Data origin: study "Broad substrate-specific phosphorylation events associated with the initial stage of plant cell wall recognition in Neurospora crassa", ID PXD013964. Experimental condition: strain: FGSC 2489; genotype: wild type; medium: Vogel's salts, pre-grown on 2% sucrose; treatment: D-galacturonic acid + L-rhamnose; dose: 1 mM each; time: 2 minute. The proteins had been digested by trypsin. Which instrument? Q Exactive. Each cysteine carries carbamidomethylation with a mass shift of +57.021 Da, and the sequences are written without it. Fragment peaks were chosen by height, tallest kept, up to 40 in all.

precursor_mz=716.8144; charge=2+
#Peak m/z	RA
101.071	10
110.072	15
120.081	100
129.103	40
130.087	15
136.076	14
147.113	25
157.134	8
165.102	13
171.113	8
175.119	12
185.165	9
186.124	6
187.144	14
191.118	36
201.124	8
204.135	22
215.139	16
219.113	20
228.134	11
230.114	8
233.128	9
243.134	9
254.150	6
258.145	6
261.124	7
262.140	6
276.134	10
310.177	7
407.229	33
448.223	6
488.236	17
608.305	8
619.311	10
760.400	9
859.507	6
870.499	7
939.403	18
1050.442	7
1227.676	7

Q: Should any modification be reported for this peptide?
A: Negative.

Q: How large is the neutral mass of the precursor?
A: It is 1431.614 Da, since (m/z − 1.00728) × 2 gives that value.

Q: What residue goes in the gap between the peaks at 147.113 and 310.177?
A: Taking the difference yields 163.064, in agreement with tyrosine (Y), residue mass 163.063.

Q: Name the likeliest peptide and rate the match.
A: AFFQSEDSNPYK
Est. probability: 90%

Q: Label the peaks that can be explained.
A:
mz,ion
120.081,F immonium
129.103,y1-H2O+
191.118,a2+
407.229,y3+
147.113,y1+
219.113,b2+
939.403,y8+
130.087,y1-NH3+
136.076,Y immonium
101.071,Q immonium
276.134,int(FQ)
233.128,int(PY-CO)
608.305,y5+
1050.442,y9-NH3+
261.124,int(PY)
310.177,y2+

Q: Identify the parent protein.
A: V-type proton ATPase subunit H (vma-13, Q7SGA4), residues 106 to 117.

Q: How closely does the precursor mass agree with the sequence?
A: The calculated m/z equals 716.8226; accordingly, the error equals -11.4 ppm.

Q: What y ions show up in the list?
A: y1, y2, y3, y5 and y8.